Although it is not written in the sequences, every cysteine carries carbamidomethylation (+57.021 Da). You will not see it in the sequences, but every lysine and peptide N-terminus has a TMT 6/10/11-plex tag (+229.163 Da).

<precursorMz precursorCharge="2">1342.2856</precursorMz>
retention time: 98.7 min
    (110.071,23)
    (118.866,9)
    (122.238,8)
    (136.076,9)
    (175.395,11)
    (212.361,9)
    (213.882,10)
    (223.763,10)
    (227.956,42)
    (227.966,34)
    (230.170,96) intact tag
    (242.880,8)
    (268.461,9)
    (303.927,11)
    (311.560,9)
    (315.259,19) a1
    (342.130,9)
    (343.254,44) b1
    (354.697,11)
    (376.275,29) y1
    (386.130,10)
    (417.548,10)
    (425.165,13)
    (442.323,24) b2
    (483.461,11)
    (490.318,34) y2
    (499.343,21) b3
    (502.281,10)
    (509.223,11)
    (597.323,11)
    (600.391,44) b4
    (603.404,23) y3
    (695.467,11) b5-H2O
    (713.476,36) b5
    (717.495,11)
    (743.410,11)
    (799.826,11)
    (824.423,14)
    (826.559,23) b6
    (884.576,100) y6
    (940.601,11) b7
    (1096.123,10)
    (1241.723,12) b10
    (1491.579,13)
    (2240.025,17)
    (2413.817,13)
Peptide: IVGTILNSVDNETTIPAIINK [high, 99%]
Theoretical neutral mass: 2682.5573 Da
Cleavages seen: 12 of 20
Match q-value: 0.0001
From protein: Drosophila retrotransposon 412 genome (ORF2, A2NU64)
Location: 218-238
Taxon: Drosophila melanogaster
Order taken from the database: S8-D10, N11-I15, P16-I18

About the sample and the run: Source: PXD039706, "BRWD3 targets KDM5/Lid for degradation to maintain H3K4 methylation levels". Material from Drosophila melanogaster was analysed. enzyme=trypsin. Fragmentation by HCD; spectra measured on Orbitrap Fusion.